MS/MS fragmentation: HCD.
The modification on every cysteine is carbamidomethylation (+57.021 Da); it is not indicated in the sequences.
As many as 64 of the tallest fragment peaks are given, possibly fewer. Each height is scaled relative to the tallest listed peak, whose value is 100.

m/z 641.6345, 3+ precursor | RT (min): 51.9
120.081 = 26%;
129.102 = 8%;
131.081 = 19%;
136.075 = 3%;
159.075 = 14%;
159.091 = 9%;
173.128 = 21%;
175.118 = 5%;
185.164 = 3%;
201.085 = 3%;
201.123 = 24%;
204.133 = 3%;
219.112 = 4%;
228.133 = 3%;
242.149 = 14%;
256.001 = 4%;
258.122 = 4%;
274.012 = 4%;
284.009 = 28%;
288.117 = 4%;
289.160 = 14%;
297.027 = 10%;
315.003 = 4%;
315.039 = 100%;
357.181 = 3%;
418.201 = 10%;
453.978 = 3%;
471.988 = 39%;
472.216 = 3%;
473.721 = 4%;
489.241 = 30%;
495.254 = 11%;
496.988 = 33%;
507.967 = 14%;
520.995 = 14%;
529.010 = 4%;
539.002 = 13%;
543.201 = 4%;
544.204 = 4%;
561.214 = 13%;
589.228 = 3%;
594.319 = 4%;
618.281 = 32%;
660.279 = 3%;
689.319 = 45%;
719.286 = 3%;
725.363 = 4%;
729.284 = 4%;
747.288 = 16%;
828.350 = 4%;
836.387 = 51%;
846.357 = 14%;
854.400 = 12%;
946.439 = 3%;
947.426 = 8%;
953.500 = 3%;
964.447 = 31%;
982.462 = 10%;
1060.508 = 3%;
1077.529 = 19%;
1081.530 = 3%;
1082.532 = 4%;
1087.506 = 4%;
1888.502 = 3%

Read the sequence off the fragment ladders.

Precursor neutral mass is 1921.882 Da (m/z 641.6345, charge state 3+).

Beginning at water plus a proton (19.018), read the y ions from the C-terminus:
y1 175.118: +156.100 = R
y2 289.160: +114.042 = N
y3 418.201: +129.041 = E
y4 489.241: +71.040 = A
y5 618.281: +129.040 = E
y6 689.319: +71.038 = A
y7 836.387: +147.068 = F
y8 964.447: +128.060 = Q
y9 1077.529: +113.082 = L/I
The gap from the last y ion to the whole peptide (MH+) is 845.36, which corresponds to a stretch of undetermined residues

b series | from N-terminus | start H+ (1.007):
b2 159.075: +158.068 = tentatively A + S, or G + T, order unknown
b3 288.117: +129.042 = E
b 561.214: +273.097 = tentatively C(+57.02) + L/I, or S + W, order unknown
b 747.288: +186.074 = W
b 846.357: +99.069 = V
b 1087.506: +241.149 = tentatively L/I + Q, order unknown

What the steps support is (158.068 Da)E(273.097 Da)WVLQFAEAENR; they leave the rest open. L is written for L/I.

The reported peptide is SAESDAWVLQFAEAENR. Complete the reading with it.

- SA: calculated 158.069, observed 158.068
- SDA: calculated 273.096, observed 273.097
Total: 1921.881 Da calculated, 1921.882 Da from the precursor.

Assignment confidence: 99%
Peak assignments:
m/z 120.08: imm. F
m/z 131.08: a2
m/z 159.08: b2
m/z 159.09: imm. W
m/z 175.12: y1
m/z 201.09: int AE
m/z 219.11: int FA
m/z 242.15: int LQ
m/z 258.12: int AW
m/z 288.12: b3
m/z 289.16: y2
m/z 418.20: y3
m/z 472.22: y4-NH3
m/z 473.72: y8-H2O^2
m/z 489.24: y4
m/z 543.20: b6-H2O
m/z 561.21: b6
m/z 618.28: y5
m/z 689.32: y6
m/z 729.28: b7-H2O
m/z 747.29: b7
m/z 828.35: b8-H2O
m/z 836.39: y7
m/z 846.36: b8
m/z 946.44: y8-H2O
m/z 947.43: y8-NH3
m/z 964.45: y8
m/z 1060.51: y9-NH3
m/z 1077.53: y9
m/z 1087.51: b10